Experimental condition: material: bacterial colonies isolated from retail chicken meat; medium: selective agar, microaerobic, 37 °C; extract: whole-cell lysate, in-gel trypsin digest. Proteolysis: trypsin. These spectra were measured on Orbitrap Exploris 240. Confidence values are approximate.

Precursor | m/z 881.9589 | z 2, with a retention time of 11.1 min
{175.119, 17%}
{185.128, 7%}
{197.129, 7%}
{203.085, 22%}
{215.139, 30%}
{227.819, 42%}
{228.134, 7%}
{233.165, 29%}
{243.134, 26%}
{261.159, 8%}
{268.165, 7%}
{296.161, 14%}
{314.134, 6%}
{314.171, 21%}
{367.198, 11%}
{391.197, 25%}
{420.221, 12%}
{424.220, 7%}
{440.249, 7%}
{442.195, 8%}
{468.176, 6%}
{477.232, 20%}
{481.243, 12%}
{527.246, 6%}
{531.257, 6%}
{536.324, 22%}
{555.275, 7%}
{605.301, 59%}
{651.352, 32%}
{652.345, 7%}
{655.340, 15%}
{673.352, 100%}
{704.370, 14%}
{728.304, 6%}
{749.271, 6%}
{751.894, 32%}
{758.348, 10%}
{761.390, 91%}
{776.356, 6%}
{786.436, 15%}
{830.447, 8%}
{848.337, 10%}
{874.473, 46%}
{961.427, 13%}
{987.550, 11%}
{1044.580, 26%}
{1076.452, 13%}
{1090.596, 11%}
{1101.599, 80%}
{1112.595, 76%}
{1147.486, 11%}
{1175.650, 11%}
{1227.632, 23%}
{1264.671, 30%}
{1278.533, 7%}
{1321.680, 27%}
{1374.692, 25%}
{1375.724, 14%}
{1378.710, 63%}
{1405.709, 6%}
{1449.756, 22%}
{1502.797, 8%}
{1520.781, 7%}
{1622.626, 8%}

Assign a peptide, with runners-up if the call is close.
ELAAGGYGGLIGVGQGSTR
Match confidence: very strong

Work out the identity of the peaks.
y1 (175.119), int LA (185.128), a2 (215.139), int GGL (228.134), b2 (243.134), b3-18 (296.161), b3 (314.171), b4-18 (367.198), int YGGL (391.197), y4 (420.221), b5-18 (424.220), b6-18 (481.243), y5-17 (531.257), y6 (605.301), y14-18(2+) (652.345), y7 (704.370), y17-18(2+) (751.894), b9-18 (758.348), y8 (761.390), b9 (776.356), y9 (874.473), y10 (987.550), y11 (1044.580), y12 (1101.599), y13 (1264.671), y14 (1321.680), y15 (1378.710), y16 (1449.756), y17 (1520.781)

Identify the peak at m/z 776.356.
Assignment for m/z 776.356: b9, i.e. the first 9 residues (ELAAGGYGG), charge 1+.